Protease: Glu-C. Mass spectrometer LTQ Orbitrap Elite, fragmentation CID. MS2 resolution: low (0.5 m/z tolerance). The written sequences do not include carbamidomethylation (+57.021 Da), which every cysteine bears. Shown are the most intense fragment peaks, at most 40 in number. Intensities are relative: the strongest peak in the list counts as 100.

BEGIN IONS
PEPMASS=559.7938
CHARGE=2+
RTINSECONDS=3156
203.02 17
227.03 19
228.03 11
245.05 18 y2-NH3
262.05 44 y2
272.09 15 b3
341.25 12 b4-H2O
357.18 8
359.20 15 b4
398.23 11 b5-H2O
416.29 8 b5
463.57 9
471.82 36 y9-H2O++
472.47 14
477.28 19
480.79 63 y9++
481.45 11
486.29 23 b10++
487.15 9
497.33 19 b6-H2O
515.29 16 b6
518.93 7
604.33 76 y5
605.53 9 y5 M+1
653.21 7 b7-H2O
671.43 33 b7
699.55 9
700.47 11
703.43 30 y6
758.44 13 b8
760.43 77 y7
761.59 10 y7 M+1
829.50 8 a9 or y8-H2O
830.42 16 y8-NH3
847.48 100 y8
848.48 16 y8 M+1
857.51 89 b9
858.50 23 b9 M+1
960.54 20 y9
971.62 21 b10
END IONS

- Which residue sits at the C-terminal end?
  E, glutamate.

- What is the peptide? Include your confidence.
  1. SALSGVRSVNE: near certain

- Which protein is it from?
  Protein vip1 (vip1, P87216), residues 141 to 151.